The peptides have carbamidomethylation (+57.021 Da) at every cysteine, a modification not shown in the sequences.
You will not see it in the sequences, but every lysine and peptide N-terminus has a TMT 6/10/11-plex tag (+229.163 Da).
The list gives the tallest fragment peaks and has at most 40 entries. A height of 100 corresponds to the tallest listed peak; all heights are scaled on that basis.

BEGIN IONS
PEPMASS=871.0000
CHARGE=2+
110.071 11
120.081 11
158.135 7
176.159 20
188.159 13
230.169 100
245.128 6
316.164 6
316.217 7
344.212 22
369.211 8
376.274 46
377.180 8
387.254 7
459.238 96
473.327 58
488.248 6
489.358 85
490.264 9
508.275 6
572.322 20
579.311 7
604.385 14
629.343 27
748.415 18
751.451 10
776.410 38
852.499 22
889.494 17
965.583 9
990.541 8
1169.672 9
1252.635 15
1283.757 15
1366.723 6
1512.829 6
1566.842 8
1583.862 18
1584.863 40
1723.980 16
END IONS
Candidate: NDLGFITFDLK
How sure: 99%
Mods: only the fixed ones
Precursor mass error: -0.5 ppm
Bonds covered: 10 of 10
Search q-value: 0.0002
Source protein: Signal peptidase complex subunit 3 (NEMVEDRAFT_v1g94933, A7RVL8)
Protein's organism: Nematostella vectensis
Precursor neutral mass: 1739.985 Da
Assignments:
m/z 230.17: intact tag
m/z 459.24: b_2
m/z 489.36: y_2
m/z 376.27: y_1
m/z 776.41: b_5
m/z 629.34: b_4
m/z 344.21: b_1
m/z 852.50: y_5
m/z 572.32: b_3
m/z 748.42: a_5
m/z 889.49: b_6
m/z 1252.64: b_9
m/z 604.39: y_3
m/z 120.08: Imm-F
m/z 751.45: y_4
m/z 1169.67: y_8
m/z 965.58: y_6
m/z 990.54: b_7
m/z 316.22: a_1

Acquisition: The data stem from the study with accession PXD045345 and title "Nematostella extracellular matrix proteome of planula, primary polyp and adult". The sample was obtained from Nematostella vectensis. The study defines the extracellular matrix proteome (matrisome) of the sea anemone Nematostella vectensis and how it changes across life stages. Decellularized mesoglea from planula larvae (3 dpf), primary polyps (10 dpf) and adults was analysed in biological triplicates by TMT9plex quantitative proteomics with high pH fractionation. Conditions of this sample: material: decellularized mesoglea (extracellular matrix). Digestion: trypsin. Instrument used: Q Exactive.